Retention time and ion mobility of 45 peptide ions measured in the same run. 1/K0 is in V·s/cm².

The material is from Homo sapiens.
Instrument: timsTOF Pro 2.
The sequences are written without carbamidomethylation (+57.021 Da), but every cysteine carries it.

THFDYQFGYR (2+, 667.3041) RT 54.1 min; 1/K0 = 0.968
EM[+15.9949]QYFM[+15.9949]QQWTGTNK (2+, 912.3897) RT 55.9 min; 1/K0 = 1.104
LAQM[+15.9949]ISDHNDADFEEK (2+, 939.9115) RT 42.2 min; 1/K0 = 1.178
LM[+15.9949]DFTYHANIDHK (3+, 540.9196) RT 43.5 min; 1/K0 = 0.857
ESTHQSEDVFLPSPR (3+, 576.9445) RT 53.6 min; 1/K0 = 0.887
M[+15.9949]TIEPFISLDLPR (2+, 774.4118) RT 89.8 min; 1/K0 = 1.053
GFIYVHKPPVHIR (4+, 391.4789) RT 46.8 min; 1/K0 = 0.753
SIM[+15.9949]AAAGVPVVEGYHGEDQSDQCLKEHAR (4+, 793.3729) RT 53.9 min; 1/K0 = 1.033
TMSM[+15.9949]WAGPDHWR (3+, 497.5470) RT 53.9 min; 1/K0 = 0.796
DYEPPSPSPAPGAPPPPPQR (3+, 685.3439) RT 55.1 min; 1/K0 = 1.025
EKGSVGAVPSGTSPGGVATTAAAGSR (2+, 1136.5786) RT 45.8 min; 1/K0 = 1.267
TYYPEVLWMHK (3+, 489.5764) RT 70.1 min; 1/K0 = 0.807
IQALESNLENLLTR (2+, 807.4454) RT 85.2 min; 1/K0 = 1.113
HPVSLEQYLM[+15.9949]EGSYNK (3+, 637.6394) RT 63.9 min; 1/K0 = 0.915
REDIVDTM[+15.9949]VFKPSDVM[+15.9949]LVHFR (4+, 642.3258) RT 74.2 min; 1/K0 = 0.946
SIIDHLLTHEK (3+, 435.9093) RT 58.2 min; 1/K0 = 0.756
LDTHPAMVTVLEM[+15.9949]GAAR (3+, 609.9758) RT 65.7 min; 1/K0 = 0.866
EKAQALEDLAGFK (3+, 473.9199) RT 60.2 min; 1/K0 = 0.795
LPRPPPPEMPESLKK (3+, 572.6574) RT 50.8 min; 1/K0 = 0.925
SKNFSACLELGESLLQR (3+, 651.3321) RT 77.2 min; 1/K0 = 0.944
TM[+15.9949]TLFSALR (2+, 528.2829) RT 64.8 min; 1/K0 = 0.885
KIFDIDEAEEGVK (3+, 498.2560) RT 59.7 min; 1/K0 = 0.810
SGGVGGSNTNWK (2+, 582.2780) RT 35.4 min; 1/K0 = 0.911
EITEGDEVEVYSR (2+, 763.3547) RT 53.6 min; 1/K0 = 1.027
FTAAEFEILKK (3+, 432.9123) RT 64.7 min; 1/K0 = 0.786
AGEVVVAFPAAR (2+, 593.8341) RT 62.4 min; 1/K0 = 0.925
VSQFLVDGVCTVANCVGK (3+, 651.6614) RT 79.9 min; 1/K0 = 0.910
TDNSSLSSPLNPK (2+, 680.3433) RT 47.1 min; 1/K0 = 0.995
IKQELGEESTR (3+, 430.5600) RT 29.8 min; 1/K0 = 0.771
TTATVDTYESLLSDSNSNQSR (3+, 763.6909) RT 68.5 min; 1/K0 = 1.012
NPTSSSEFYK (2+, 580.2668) RT 36.0 min; 1/K0 = 0.934
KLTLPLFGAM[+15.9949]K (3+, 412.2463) RT 68.3 min; 1/K0 = 0.768
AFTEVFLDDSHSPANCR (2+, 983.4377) RT 62.9 min; 1/K0 = 1.189
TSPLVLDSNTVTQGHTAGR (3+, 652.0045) RT 54.0 min; 1/K0 = 0.958
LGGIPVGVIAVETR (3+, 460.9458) RT 78.0 min; 1/K0 = 0.852
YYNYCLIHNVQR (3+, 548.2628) RT 53.4 min; 1/K0 = 0.881
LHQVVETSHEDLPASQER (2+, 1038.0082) RT 37.7 min; 1/K0 = 1.243
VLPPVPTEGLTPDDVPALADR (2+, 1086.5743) RT 86.7 min; 1/K0 = 1.220
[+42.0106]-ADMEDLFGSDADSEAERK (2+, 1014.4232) RT 76.5 min; 1/K0 = 1.226
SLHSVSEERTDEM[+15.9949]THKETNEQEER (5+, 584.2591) RT 14.4 min; 1/K0 = 0.860
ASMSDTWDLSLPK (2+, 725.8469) RT 76.2 min; 1/K0 = 1.014
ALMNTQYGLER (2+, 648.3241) RT 55.4 min; 1/K0 = 0.986
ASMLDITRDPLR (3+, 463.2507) RT 65.5 min; 1/K0 = 0.795
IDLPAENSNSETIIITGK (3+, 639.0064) RT 72.6 min; 1/K0 = 0.912
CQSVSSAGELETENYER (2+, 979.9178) RT 48.7 min; 1/K0 = 1.148